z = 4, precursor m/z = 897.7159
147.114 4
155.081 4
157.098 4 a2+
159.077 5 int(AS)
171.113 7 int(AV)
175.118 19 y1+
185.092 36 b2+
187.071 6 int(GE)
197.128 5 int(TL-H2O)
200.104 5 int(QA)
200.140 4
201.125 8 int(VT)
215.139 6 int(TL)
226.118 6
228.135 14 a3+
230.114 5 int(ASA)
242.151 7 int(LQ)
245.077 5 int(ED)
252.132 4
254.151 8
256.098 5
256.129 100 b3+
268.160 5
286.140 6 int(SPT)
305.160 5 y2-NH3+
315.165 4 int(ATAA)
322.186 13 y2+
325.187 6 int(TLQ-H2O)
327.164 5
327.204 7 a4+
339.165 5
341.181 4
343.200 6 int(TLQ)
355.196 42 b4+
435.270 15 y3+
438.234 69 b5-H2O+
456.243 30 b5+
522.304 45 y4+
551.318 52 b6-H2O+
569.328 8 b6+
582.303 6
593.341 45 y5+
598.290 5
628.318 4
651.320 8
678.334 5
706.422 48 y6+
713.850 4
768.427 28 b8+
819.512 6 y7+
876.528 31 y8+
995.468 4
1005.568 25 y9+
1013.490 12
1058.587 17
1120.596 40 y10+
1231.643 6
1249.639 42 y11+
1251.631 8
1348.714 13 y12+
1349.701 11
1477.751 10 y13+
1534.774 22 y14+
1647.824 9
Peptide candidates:
* [Acetyl]-AAAVTLQASPTASATATATAAALGEVEDEGLLASLFR, 0.99
PTMs: acetylation on the N-terminus
Chemical formula: C155H255N41O56
Calculated mass: 3586.8366 Da
Mass error: -0.6 ppm

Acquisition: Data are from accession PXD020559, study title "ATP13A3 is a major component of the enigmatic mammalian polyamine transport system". organism=Cricetulus griseus. The study asks why mutant Chinese hamster ovary cells (CHO-MG) take up less polyamine and resist the polyamine synthesis inhibitor MGBG. Label-free membrane proteomics compared four biological replicates each of wild-type CHO and CHO-MG cells, alongside genome sequencing and knockdown or complementation of ATP13A3. Recorded for this sample: strain: CHO cells; material: cells; extract: membrane fraction. The protease used was trypsin. Spectra were acquired on Q Exactive HF. Fragment peaks have been charge-reduced to 1+ wherever their charge could be determined.